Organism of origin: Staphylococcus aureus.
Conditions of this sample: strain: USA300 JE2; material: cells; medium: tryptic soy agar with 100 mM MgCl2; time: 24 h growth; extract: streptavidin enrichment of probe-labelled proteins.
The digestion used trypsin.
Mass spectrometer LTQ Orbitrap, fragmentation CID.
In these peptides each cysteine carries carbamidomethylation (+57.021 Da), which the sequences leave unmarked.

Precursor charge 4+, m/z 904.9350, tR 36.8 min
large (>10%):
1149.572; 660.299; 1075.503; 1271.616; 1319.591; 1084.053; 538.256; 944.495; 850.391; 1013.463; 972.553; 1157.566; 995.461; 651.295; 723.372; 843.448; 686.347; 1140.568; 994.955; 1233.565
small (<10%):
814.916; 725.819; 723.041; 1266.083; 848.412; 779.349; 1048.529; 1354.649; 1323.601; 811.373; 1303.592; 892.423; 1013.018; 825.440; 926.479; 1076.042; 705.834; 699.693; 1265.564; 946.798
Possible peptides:
- EKETEIITPQISQMPVEAAAMPM[Oxidation]PQAQSTDSNK | 90%
Modifications: oxidation on M23
Elemental formula: C151H250N40O56S3
Calculated monoisotopic mass: 3615.7107 Da
Cleavages seen: 11 of 32
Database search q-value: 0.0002
Species: Staphylococcus aureus
Precursor neutral mass: 3615.711 Da
Order not shown by the fragments: E1-I7, P9-M14, P15-A18, P22-M23, P24-Q25, S28-K33
Annotated peaks:
y_10++: 538.256
y_6: 651.295
y_12++: 660.299
y_13++: 725.819
y_7: 779.349
b_14++: 814.916
b_7-H2O: 825.440
b_7: 843.448
y_8: 850.391
b_8-H2O: 926.479
b_8: 944.495
y_19++: 994.955
y_19++ isotope: 995.461
b_18++: 1013.018
b_19++: 1048.529
y_10: 1075.503
b_20++: 1084.053
b_21-H2O++: 1140.568
b_21++: 1149.572
b_23++: 1271.616
y_12: 1319.591